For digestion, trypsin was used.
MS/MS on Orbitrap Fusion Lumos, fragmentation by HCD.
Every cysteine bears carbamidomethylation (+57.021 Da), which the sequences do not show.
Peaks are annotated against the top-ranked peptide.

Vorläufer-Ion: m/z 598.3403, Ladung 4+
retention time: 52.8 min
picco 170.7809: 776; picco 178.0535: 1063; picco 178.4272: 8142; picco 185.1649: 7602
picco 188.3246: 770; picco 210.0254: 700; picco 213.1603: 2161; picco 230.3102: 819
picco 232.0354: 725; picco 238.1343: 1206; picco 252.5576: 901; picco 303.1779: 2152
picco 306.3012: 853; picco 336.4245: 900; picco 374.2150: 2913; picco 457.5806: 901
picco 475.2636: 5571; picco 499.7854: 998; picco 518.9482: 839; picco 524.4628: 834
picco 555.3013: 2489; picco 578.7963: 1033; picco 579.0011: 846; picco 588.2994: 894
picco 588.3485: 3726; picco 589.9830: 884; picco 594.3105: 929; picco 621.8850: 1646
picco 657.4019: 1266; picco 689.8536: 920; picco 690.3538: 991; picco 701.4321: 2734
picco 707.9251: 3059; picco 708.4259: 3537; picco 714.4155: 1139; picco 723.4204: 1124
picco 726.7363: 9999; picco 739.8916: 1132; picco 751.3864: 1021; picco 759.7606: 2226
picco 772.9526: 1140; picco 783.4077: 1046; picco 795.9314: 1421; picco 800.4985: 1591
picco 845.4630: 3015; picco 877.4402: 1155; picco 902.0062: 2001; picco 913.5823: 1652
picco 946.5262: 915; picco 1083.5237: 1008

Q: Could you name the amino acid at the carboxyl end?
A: R = arginine.

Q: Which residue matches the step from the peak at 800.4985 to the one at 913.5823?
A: The distance between the peaks is 113.0838, which fits the residue mass of leucine or isoleucine (L/I), 113.0841.

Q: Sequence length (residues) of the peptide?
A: 23 residues.

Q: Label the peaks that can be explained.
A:
y3 +GAR	303.18
y4 +A	374.22
y5 +T	475.26
y5(2+)	238.13
y6 +I	588.35
y7 +I	701.43
y8 +V	800.50
y9 +L	913.58
y12(2+) +NSK	621.89
y13(2+) +A	657.40
y14(2+) +T	707.93
y21(3+)	726.74
y22(3+) +V	759.76
b2 +IV	213.16
b8	877.44
b15(2+)	795.93
b16(2+) +V	845.46
b17(2+) +I	902.01
a2	185.16
y14(2+) 13C	708.43

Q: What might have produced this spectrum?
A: IVSGKDYNVTANSKLVIITAGAR
Assignment confidence: 0.99

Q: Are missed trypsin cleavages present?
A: 2, C-terminal to K5 and K14.